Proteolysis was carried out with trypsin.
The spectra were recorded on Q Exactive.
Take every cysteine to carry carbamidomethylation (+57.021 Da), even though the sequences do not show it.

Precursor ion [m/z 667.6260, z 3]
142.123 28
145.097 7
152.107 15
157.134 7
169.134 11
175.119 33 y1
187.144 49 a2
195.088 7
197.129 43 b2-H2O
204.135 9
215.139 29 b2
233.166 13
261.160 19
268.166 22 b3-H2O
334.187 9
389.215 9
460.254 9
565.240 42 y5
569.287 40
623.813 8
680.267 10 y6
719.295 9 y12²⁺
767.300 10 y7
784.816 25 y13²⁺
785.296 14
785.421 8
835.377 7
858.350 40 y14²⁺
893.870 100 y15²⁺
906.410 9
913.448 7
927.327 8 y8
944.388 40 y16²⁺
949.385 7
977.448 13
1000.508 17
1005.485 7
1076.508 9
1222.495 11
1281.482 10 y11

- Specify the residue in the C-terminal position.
  The residue is arginine (R).

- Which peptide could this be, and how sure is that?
  LTAFMRPEQCSDGMSDR
Estimated probability: 0.99

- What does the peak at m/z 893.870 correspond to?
  The m/z 893.870 peak is y15²⁺, meaning the last 15 residues (AFMRPEQCSDGMSDR), charge 2+.

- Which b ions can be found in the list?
  b2.

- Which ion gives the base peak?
  The peak at m/z 893.870 is y15²⁺: the last 15 residues (AFMRPEQCSDGMSDR), charge 2+.